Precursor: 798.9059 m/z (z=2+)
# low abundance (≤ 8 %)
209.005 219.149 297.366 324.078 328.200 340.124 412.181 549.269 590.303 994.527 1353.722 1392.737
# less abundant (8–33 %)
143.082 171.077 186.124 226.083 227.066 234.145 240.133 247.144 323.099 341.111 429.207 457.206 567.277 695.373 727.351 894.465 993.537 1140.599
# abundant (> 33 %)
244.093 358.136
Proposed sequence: DQNVFVAQKGFESK, very high, 99%
Chemical formula: C71H109N19O23
Calculated mass: 1595.7944 Da
Bonds covered: 8 of 13
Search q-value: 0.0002
Annotated peaks: 186.12 -> internal KG, 219.15 -> internal VF-28, 226.08 -> b2-18, 227.07 -> b2-17, 234.15 -> y2, 244.09 -> b2, 247.14 -> internal VF, 328.20 -> internal AQK, 340.12 -> b3-18, 341.11 -> b3-17, 358.14 -> b3, 429.21 -> a4, 457.21 -> b4, 549.27 -> y5-18, 567.28 -> y5, 695.37 -> y6, 894.47 -> y8, 993.54 -> y9, 1140.60 -> y10, 1353.72 -> y12

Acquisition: Sample species: Homo sapiens. Recorded for this sample: clinical group: healthy. The protease here was trypsin. Fragmentation by HCD; spectra measured on Q Exactive.